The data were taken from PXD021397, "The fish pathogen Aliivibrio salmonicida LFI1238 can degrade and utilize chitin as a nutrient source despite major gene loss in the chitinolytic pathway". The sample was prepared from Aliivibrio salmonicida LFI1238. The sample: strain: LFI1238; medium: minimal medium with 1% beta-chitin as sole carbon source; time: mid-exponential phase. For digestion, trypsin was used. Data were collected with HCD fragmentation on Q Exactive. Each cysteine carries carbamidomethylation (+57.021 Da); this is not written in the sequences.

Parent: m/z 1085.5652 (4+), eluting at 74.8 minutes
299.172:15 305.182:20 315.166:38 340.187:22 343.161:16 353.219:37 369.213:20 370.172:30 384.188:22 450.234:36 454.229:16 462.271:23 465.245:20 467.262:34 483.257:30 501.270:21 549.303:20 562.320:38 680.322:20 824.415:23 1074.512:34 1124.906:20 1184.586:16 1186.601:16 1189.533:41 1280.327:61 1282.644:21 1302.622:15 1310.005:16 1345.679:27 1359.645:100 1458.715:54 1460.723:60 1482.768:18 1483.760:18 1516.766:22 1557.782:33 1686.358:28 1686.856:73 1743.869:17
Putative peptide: VSINSPALANPELITELADKFGVQCIVVGIDSYFDKETGK as its M+1 isotope
Reliability: 55%
Other possibilities: VSINSPALANPELITELADKFGVQ[Deamidated]CIVVGIDSYFDKETGK [25%]; other [20%]
Peaks accounted for for the first candidate:
299.172 15 int LAN
305.182 20 y3
315.166 38 int SIN
340.187 22 int PEL
343.161 16 unassigned
353.219 37 int PALA
369.213 20 int SPAL
370.172 30 int NSPA
384.188 22 unassigned
450.234 36 unassigned
454.229 16 int NPEL
462.271 23 unassigned
465.245 20 unassigned
467.262 34 int PALAN
483.257 30 b5-H2O
501.270 21 b5
549.303 20 unassigned
562.320 38 y5
680.322 20 y12^2
824.415 23 y7
1074.512 34 y9
1124.906 20 unassigned
1184.586 16 unassigned
1186.601 16 y21-H2O^2
1189.533 41 y10
1280.327 61 unassigned
1282.644 21 unassigned
1302.622 15 y11
1310.005 16 unassigned
1345.679 27 unassigned
1359.645 100 y12
1458.715 54 y13
1460.723 60 unassigned
1482.768 18 unassigned
1483.760 18 unassigned
1516.766 22 y27^2
1557.782 33 y14
1686.358 28 y30^2
1686.856 73 y30^2+i
1743.869 17 unassigned